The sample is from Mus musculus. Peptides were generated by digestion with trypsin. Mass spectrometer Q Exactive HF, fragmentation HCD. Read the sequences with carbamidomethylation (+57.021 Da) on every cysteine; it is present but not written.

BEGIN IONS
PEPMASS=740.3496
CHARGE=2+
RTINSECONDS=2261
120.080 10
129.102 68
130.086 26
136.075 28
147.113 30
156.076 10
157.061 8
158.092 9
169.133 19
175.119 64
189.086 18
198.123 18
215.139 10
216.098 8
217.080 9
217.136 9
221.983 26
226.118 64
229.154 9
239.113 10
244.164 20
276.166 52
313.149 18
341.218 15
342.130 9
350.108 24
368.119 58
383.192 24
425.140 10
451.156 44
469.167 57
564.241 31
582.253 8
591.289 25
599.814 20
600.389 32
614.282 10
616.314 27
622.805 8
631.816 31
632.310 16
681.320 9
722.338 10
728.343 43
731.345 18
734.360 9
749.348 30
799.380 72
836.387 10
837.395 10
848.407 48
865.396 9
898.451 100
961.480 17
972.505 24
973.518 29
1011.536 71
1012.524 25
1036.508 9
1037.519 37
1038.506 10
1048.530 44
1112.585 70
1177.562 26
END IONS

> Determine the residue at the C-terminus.
Arginine (R).

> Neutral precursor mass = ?
Subtract 1.00728 from the m/z and multiply the result by 2: 1478.685 Da.

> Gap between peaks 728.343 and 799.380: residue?
It works out to 71.037, which fits alanine (A) (residue mass 71.037).

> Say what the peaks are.
- 175.119: y1 +R
- 276.166: y2 +T
- 591.289: y4 +WE
- 728.343: y5 +H
- 799.380: y6 +A
- 898.451: y7 +V
- 1011.536: y8 +I
- 1112.585: y9 +T
- 368.119: b3 +DDH
- 469.167: b4 +T
- 582.253: b5 +I
- 681.320: b6 +V
- 158.092: y1-NH3
- 616.314: y10-H2O^2+
- 350.108: b3-H2O
- 451.156: b4-H2O
- 564.241: b5-H2O
- 731.345: precursor-H2O^2+
- 215.139: int TI
- 239.113: int HT

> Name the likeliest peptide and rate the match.
1. DDHTIVAHWETR | 99%

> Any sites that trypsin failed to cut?
No, none.